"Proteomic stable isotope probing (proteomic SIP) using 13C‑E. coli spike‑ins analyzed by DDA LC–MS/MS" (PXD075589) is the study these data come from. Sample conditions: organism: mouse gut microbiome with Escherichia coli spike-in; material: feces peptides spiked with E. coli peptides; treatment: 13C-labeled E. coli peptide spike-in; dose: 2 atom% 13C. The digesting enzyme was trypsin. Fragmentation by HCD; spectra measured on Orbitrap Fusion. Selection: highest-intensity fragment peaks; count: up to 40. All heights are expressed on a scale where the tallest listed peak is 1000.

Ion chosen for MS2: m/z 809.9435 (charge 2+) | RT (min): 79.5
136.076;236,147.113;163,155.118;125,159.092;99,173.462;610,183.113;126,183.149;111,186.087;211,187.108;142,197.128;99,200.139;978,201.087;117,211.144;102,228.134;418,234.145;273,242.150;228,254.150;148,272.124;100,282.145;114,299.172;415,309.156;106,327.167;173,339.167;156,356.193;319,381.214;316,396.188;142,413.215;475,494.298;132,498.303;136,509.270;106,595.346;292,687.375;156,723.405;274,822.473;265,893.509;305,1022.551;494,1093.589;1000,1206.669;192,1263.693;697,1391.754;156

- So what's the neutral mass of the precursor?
  Applying (m/z − 1.00728) × 2 yields 1617.872 Da.

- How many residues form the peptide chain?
  Peptide length = 15 residues.

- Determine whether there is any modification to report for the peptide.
  No, nothing to report.

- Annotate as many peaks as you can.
  m/z 147.113: y1
m/z 234.145: y2
m/z 381.214: y3
m/z 494.298: y4
m/z 595.346: y5
m/z 723.405: y6
m/z 822.473: y7
m/z 893.509: y8
m/z 1022.551: y9
m/z 1093.589: y10
m/z 1206.669: y11
m/z 1263.693: y12
m/z 1391.754: y13
m/z 228.134: b2
m/z 356.193: b3
m/z 413.215: b4
m/z 687.375: y13-H2O 2+
m/z 339.167: b3-NH3
m/z 396.188: b4-NH3
m/z 509.270: b5-NH3
m/z 200.139: a2
m/z 186.087: int(QG)
m/z 201.087: int(AE)
m/z 242.150: int(LQ)
m/z 272.124: int(AEA)
m/z 299.172: int(LQG)

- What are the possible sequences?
  NLQGIAEAVQTLFSK
Reliability: 99%

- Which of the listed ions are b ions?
  b2, b3 and b4.

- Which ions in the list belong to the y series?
  y1, y2, y3, y4, y5, y6, y7, y8, y9, y10, y11, y12 and y13.

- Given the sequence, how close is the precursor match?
  Theoretical m/z 809.9436; mass error -0.1 ppm.

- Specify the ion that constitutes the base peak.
  The peak at m/z 1093.589 belongs to y10, i.e. the last 10 residues (AEAVQTLFSK), charge 1+.